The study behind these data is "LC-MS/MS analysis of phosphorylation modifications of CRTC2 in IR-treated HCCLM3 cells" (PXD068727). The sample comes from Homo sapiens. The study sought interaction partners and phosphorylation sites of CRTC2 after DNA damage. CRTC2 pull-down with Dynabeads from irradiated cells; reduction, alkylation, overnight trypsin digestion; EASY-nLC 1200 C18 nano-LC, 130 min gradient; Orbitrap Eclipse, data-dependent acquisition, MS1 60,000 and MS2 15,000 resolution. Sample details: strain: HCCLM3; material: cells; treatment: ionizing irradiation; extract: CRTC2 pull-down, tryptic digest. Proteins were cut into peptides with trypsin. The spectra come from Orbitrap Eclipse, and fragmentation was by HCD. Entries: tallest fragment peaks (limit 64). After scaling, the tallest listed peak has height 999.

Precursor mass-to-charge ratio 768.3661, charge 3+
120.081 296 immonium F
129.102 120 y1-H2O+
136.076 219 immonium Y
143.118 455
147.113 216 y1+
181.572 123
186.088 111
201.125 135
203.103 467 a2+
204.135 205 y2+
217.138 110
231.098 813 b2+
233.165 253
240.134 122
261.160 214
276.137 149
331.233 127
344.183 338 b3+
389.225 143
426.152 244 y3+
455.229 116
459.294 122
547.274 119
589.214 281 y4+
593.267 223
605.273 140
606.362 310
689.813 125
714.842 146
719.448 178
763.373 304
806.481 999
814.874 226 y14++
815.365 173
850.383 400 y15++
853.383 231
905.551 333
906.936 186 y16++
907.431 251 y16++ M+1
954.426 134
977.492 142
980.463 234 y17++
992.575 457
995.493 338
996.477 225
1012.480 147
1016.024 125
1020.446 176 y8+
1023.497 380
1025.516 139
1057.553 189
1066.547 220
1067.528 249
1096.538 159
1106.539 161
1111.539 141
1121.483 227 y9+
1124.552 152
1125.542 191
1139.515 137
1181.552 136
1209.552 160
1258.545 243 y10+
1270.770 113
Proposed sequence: TELFIAAEGIHTGQFVYC[+119.0041]GK
Reliability: fairly high
PTMs: cysteinylation on C18 | Mass error: +0.1 ppm | Bond coverage: 12 of 19 | Order taken from the database: T1-E2, A7-I10, G13-V16